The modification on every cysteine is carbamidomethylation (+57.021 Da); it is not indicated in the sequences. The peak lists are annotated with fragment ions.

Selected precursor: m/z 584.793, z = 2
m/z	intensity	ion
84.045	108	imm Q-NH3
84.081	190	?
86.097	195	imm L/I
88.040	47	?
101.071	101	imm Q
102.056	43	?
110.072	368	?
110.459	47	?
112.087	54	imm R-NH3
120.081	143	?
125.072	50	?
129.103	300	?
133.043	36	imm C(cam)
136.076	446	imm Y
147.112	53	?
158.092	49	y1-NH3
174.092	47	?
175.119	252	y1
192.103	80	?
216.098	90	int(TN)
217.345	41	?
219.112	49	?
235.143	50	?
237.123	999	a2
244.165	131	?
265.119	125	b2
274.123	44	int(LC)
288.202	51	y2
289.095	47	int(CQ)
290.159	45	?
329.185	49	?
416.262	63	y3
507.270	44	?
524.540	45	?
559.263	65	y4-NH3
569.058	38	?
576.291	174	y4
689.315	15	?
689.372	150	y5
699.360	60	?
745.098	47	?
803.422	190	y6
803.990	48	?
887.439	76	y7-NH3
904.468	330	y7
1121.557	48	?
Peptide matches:
- TYTNLCQLR: almost certain, 99%
Mods: only the fixed ones
Molecular formula: C49H81N15O16S
Monoisotopic mass: 1167.5706 Da
Backbone bonds with an ion: 7 of 8
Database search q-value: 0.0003
Protein match: Serine protease HTRA1 (Htra1, Q9QZK5)
Location: 125-133

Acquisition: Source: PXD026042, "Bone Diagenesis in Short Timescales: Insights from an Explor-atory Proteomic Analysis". The sample was taken from Rattus rattus. Recorded for this sample: material: limb bone; extract: acid-insoluble guanidine hydrochloride extract. The protease used was trypsin. Mass spectrometer: Q Exactive HF.